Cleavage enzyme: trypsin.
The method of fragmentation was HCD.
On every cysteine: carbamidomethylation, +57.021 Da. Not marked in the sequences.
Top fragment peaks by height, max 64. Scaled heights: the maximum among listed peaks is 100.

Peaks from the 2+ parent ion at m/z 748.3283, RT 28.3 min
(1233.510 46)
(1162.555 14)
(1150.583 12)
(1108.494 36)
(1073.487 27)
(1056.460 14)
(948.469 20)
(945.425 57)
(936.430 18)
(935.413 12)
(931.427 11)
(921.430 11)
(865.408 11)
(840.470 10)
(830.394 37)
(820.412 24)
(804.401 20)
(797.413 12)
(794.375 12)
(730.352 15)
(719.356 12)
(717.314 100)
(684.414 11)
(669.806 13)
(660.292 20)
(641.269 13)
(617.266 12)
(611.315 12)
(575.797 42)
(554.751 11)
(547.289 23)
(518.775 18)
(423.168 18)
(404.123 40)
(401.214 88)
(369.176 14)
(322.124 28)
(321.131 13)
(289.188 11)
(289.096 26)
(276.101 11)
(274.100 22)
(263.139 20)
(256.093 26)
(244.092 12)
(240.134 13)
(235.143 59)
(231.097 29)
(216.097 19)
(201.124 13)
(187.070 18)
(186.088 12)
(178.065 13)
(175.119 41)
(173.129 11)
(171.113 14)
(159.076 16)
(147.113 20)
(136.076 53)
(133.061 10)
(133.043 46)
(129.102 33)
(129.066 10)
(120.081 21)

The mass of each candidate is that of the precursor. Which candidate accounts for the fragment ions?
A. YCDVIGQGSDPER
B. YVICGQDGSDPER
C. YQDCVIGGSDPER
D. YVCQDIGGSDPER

D. Ion types: b and y; matched: 3 for A, 6 for B, 5 for C and 11 for D.

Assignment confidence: secure
Peaks accounted for: 133.04 imm. C(cam); 136.08 imm. Y; 175.12 y1; 235.14 a2; 263.14 b2; 401.21 y3; 404.12 int. CQD; 423.17 b3; 617.27 y11(2+); 660.29 y6; 717.31 y7; 830.39 y8; 945.43 y9; 1056.46 y10-17; 1073.49 y10; 1233.51 y11